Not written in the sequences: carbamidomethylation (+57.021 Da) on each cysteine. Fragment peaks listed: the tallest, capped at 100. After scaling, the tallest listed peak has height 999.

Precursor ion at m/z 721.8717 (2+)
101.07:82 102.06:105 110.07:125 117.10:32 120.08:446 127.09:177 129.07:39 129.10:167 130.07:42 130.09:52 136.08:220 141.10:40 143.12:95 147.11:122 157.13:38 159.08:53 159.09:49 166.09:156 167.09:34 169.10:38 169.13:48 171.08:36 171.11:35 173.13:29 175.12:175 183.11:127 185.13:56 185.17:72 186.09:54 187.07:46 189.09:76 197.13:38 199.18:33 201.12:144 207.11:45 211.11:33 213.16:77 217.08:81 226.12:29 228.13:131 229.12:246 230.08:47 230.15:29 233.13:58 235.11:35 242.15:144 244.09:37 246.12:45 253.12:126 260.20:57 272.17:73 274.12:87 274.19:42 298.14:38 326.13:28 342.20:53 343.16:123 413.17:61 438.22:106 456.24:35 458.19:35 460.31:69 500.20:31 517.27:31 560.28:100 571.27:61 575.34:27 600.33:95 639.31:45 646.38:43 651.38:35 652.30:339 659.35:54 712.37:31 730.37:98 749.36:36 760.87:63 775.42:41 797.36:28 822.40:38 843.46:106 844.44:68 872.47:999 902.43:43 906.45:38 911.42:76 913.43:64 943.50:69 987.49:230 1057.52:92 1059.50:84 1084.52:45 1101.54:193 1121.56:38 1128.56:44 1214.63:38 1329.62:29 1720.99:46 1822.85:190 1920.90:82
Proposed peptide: LDLNDPEADSILK (secure, 99%)
PTMs: none; Theoretical neutral mass: 1441.7300 Da; Error: -0.8 ppm; Matched intensity: 35%; Backbone bonds with an ion: 10 of 12; Protein match: Carbamoyl phosphate synthase large chain (carB, P38100); Neutral mass: 1441.729 Da; Order taken from the database: L1-D2, S10-I11
Labelled peaks: 872.47 (y8), 229.12 (b2), 987.49 (y9), 1101.54 (y10), 129.10 (y1-H2O), 201.12 (a2), 343.16 (internal DLN), 147.11 (y1), 102.06 (imm. E), 460.31 (y4), 571.27 (b5), 413.17 (internal DPEA), 260.20 (y2), 342.20 (b3), 130.09 (y1-NH3), 1084.52 (y10-NH3), 646.38 (y6), 775.42 (y7), 298.14 (internal PEA), 1214.63 (y11), 456.24 (b4), 458.19 (internal DLND), 211.11 (b2-H2O), 500.20 (internal PEADS), 797.36 (b7), 575.34 (y5)

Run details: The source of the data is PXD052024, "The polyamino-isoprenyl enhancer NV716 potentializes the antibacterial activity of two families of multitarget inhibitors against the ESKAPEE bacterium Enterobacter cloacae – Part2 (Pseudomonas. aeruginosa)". The sample material stems from Pseudomonas aeruginosa BWHPSA046. Proteins were digested with trypsin. The instrument in this experiment was Q Exactive Plus. Processing: isotope clusters collapsed and converted to charge 1; other peaks left as measured.